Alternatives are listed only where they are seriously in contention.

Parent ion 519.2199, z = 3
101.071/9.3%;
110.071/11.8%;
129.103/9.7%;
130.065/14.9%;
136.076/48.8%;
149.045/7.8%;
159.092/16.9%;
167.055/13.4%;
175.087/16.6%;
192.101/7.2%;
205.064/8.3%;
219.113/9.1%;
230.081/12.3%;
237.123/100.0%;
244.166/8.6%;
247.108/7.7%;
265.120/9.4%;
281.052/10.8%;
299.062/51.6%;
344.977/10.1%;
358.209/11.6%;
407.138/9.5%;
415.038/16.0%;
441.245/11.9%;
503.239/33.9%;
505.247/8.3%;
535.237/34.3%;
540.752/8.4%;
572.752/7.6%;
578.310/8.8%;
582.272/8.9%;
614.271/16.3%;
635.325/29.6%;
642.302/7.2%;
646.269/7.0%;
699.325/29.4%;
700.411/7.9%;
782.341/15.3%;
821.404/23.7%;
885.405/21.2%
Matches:
- LNWC[Carbamidomethyl]AEPEHDER (45%)
Measured neutral mass: 1554.638 Da
Explained peaks: 782.341 y6, 110.071 H immonium, 159.092 W immonium

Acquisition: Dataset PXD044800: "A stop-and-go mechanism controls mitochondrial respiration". The sample was sourced from Saccharomyces cerevisiae. Experimental condition: material: mitochondria. For digestion, trypsin was used. Instrument used: Orbitrap Exploris 480.